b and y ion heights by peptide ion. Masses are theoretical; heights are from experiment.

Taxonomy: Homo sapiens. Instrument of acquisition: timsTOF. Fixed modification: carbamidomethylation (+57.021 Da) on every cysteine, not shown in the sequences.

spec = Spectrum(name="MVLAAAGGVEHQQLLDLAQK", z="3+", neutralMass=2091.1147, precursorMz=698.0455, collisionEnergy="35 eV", ions={231.116: (0.174, "b2"), 344.200: (0.329, "b3"), 344.205: (0.747, "y6^2+"), 346.208: (0.256, "y3"), 415.237: (0.317, "b4"), 459.293: (0.229, "y4"), 486.274: (0.216, "b5"), 557.312: (0.329, "b6"), 574.320: (0.179, "y5"), 597.336: (0.344, "y10^2+"), 614.333: (0.125, "b7"), 661.857: (0.314, "y11^2+"), 687.404: (0.165, "y6"), 703.366: (0.270, "b14^2+"), 711.391: (0.152, "y12^2+"), 739.902: (0.457, "y13^2+"), 759.909: (0.297, "b15^2+"), 768.412: (0.273, "y14^2+"), 770.423: (0.135, "b9"), 800.488: (0.140, "y7"), 803.931: (0.634, "y15^2+"), 839.450: (0.531, "y16^2+"), 874.968: (1.000, "y17^2+"), 928.546: (0.120, "y8"), 931.510: (0.705, "y18^2+"), 981.044: (0.297, "y19^2+"), 1036.524: (0.064, "b11"), 1056.605: (0.091, "y9"), 1193.664: (0.243, "y10"), 1322.706: (0.199, "y11"), 1535.818: (0.145, "y14")})

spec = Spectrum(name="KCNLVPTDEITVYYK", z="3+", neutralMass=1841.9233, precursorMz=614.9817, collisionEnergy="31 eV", ions={289.133: (0.597, "b2"), 473.239: (0.555, "y3"), 516.260: (0.899, "b4"), 614.808: (1.000, "y10^2+"), 615.328: (0.681, "b5"), 636.319: (0.580, "b11^2+"), 673.356: (0.386, "y5"), 786.440: (0.647, "y6"), 1131.557: (0.790, "y9"), 1228.610: (0.697, "y10")})

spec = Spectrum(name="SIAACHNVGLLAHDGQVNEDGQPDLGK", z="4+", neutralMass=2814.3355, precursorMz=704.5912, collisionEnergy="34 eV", ions={317.218: (0.578, "y3"), 432.245: (0.351, "y4"), 512.256: (0.682, "b10^2+"), 529.298: (0.364, "y5"), 568.798: (0.617, "b11^2+"), 640.287: (0.234, "b6"), 657.357: (0.428, "y6"), 672.846: (0.545, "b13^2+"), 714.378: (0.305, "y7"), 730.359: (0.428, "b14^2+"), 754.330: (0.266, "b7"), 758.870: (0.435, "b15^2+"), 804.866: (0.448, "y15^2+"), 822.899: (0.559, "b16^2+"), 829.405: (0.273, "y8"), 840.385: (0.390, "y16^2+"), 853.398: (0.364, "b8"), 872.433: (0.597, "b17^2+"), 910.420: (0.286, "b9"), 929.455: (0.734, "b18^2+"), 958.448: (0.565, "y9"), 981.979: (0.351, "y19^2+"), 993.976: (1.000, "b19^2+"), 1023.504: (0.422, "b10"), 1031.514: (0.357, "y20^2+"), 1072.491: (0.734, "y10"), 1088.535: (0.831, "y21^2+"), 1136.588: (0.500, "b11"), 1207.625: (0.493, "b12")})

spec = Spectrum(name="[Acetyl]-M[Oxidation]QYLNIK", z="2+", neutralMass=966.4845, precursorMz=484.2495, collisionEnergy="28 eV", ions={260.197: (0.893, "y2"), 374.240: (0.565, "y3"), 481.175: (0.473, "b3"), 487.324: (1.000, "y4"), 594.259: (0.725, "b4"), 708.302: (0.527, "b5"), 821.386: (0.260, "b6")})

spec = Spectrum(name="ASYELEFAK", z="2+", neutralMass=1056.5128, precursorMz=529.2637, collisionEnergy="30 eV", ions={322.140: (0.229, "b3"), 365.218: (0.522, "y3"), 451.182: (0.277, "b4"), 494.261: (0.174, "y4"), 607.345: (0.802, "y5"), 693.309: (0.605, "b6"), 736.388: (0.522, "y6"), 899.451: (0.312, "y7"), 911.415: (0.213, "b8"), 986.483: (1.000, "y8")})

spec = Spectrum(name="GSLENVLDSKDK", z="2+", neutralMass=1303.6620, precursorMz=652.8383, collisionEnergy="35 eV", ions={258.145: (0.545, "b3"), 262.140: (0.813, "y2"), 387.187: (0.597, "b4"), 390.235: (0.918, "y3"), 501.230: (0.933, "b5"), 592.294: (0.746, "y5"), 600.299: (1.000, "b6"), 705.378: (0.993, "y6"), 713.383: (0.597, "b7"), 804.446: (0.470, "y7"), 915.442: (0.530, "b9"), 918.489: (0.970, "y8"), 1043.537: (0.336, "b10"), 1047.532: (0.418, "y9"), 1160.616: (0.418, "y10")})

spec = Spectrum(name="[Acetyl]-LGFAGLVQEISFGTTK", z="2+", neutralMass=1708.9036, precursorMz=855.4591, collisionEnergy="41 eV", ions={349.208: (0.171, "y3"), 360.192: (0.585, "b3"), 406.230: (0.729, "y4"), 431.229: (0.775, "b4"), 488.250: (0.658, "b5"), 553.298: (0.559, "y5"), 601.334: (1.000, "b6"), 640.330: (0.351, "y6"), 700.403: (0.478, "b7"), 753.414: (0.729, "y7"), 882.457: (0.387, "y8"), 957.504: (0.414, "b9"), 1010.515: (0.432, "y9"), 1070.588: (0.432, "b10"), 1109.584: (0.315, "y10"), 1157.620: (0.729, "b11"), 1279.689: (0.450, "y12"), 1350.726: (0.315, "y13"), 1497.795: (0.559, "y14")})

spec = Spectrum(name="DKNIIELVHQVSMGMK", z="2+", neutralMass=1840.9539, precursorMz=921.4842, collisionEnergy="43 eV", ions={335.175: (0.427, "y3"), 358.172: (0.434, "b3"), 466.215: (0.636, "y4"), 471.256: (0.364, "b4"), 553.247: (0.461, "y5"), 584.340: (0.315, "b5"), 713.383: (0.741, "b6"), 780.374: (1.000, "y7"), 826.467: (0.629, "b7"), 917.433: (0.539, "y8"), 925.535: (0.762, "b8"), 1016.502: (0.783, "y9"), 1258.628: (0.378, "y11"), 1371.712: (0.308, "y12")})

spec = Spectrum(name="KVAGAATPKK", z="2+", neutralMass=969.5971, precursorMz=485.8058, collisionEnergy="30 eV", ions={299.208: (0.240, "b3"), 372.261: (0.136, "y3"), 498.303: (0.092, "b6"), 672.404: (0.602, "y7"), 743.441: (1.000, "y8"), 842.509: (0.394, "y9")})

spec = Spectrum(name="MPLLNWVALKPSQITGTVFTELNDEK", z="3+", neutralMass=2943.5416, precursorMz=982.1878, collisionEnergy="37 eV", ions={342.185: (0.504, "b3"), 374.180: (0.806, "y6^2+"), 747.352: (0.442, "y6"), 755.391: (0.582, "b6"), 846.979: (1.000, "b15^2+"), 854.459: (0.550, "b7"), 889.944: (0.667, "y16^2+"), 995.468: (0.248, "y8"), 1038.580: (0.302, "b9"), 1094.536: (0.403, "y9"), 1245.647: (0.364, "y22^2+")})

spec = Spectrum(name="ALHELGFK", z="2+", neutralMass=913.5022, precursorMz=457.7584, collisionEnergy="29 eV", ions={322.187: (0.887, "b3"), 351.203: (0.943, "y3"), 464.287: (0.387, "y4"), 564.314: (0.548, "b5"), 593.329: (1.000, "y5"), 621.336: (0.541, "b6"), 730.388: (0.693, "y6"), 768.404: (0.798, "b7")})